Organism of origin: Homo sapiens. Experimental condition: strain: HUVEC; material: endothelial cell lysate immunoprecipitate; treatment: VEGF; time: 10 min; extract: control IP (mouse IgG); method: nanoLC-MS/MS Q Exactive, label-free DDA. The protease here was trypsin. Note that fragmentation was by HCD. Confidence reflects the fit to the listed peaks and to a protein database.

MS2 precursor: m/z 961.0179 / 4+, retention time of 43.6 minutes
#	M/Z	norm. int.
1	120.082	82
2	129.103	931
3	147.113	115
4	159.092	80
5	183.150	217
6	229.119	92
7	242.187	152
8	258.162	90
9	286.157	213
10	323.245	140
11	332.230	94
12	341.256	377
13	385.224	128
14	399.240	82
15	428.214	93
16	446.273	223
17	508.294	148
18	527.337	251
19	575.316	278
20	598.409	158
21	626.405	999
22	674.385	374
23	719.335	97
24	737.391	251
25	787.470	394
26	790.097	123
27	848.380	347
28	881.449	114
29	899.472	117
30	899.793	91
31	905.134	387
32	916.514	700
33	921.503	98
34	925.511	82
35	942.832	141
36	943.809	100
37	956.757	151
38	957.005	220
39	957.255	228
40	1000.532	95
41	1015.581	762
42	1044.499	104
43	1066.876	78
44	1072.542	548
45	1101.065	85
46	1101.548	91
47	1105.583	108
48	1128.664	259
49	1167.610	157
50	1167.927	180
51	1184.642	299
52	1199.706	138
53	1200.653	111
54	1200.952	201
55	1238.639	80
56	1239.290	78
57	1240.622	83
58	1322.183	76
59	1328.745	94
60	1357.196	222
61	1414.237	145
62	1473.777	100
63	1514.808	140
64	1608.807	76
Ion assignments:
- 626.405: b5
- 129.103: y1-H2O
- 1015.581: y9
- 916.514: y8
- 1072.542: y30+++
- 787.470: y7
- 905.134: b25+++
- 341.256: b3
- 674.385: y6
- 1184.642: y22++
- 575.316: y5
- 1128.664: y10
- 737.391: b13++
- 527.337: b4
- 957.255: precursor-NH3++++ 2nd isotope
- 446.273: y4
- 1357.196: b25++
- 957.005: precursor-NH3++++ isotope
- 286.157: internal VW
- 598.409: a5
- 1167.610: y32+++
- 242.187: b2
- 956.757: precursor-NH3++++
- 508.294: y9++
- 942.832: b26+++
- 1514.808: y14
- 323.245: b3-H2O
- 1199.706: y11
- 385.224: internal VWV
- 790.097: y22+++
- 147.113: y1
- 881.449: b24+++
- 1105.583: y31+++
- 1473.777: b13
- 921.503: b17++
- 1000.532: y18++
- 1328.745: y12
- 332.230: y3
- 428.214: internal PSDK
- 229.119: internal EV
- 258.162: internal VW-CO
- 925.511: b8
- 120.082: immonium F
- 399.240: internal LVW
- 159.092: immonium W
Best hit: KLVWVPSDKSGFEPASLKEEVGEEAIVELVENGKK
Posterior probability: 0.99
Competing matches: none found
Cleavages seen: 19 of 34; From protein: Myosin-9 (MYH9, P35579); Position in protein: 30-64; Order not shown by the fragments: K1-L2, P6-D8, K9-E13, P14-L17, K18-V21, G22-E23, G33-K34